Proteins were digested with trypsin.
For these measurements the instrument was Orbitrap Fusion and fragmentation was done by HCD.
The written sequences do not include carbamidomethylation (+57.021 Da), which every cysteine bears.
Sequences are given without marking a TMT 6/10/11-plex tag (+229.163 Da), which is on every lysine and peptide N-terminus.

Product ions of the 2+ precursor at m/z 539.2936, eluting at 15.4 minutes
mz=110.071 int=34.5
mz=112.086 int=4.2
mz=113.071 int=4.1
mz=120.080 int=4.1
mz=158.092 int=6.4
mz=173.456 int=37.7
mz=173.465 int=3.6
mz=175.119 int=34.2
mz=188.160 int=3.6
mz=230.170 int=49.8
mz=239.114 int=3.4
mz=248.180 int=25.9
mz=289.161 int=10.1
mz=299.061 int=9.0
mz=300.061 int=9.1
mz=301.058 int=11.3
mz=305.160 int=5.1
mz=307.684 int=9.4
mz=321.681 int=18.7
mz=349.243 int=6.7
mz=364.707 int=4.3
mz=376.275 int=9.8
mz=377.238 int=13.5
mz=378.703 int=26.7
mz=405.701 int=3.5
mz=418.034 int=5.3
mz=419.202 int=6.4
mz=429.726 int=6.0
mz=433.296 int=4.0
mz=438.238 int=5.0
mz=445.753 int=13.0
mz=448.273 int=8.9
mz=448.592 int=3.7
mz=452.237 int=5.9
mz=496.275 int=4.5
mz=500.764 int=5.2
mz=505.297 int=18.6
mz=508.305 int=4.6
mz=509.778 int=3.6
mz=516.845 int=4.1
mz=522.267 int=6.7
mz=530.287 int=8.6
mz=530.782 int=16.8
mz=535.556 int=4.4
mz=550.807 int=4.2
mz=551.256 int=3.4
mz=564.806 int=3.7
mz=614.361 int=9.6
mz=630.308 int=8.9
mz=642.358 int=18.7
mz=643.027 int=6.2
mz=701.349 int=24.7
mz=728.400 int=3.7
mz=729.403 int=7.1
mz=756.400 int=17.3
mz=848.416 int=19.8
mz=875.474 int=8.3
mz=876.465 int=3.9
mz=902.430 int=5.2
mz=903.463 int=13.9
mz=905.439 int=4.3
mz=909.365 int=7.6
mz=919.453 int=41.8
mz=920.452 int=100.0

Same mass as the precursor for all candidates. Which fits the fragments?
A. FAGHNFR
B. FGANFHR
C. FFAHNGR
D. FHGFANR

Final answer: A, FAGHNFR.

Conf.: almost certain
Peak annotations:
110.071 immonium H
112.086 immonium R-NH3
120.080 immonium F
158.092 y1-NH3
175.119 y1
230.170 tag ion
305.160 y2-NH3
321.681 b4++
349.243 a1
377.238 b1
378.703 b5++
419.202 y3-NH3
448.273 b2
452.237 b6++
505.297 b3
530.287 parent-H2O++
530.782 parent-NH3++
614.361 a4
630.308 y5
642.358 b4
701.349 y6
728.400 a5
756.400 b5
875.474 a6
903.463 b6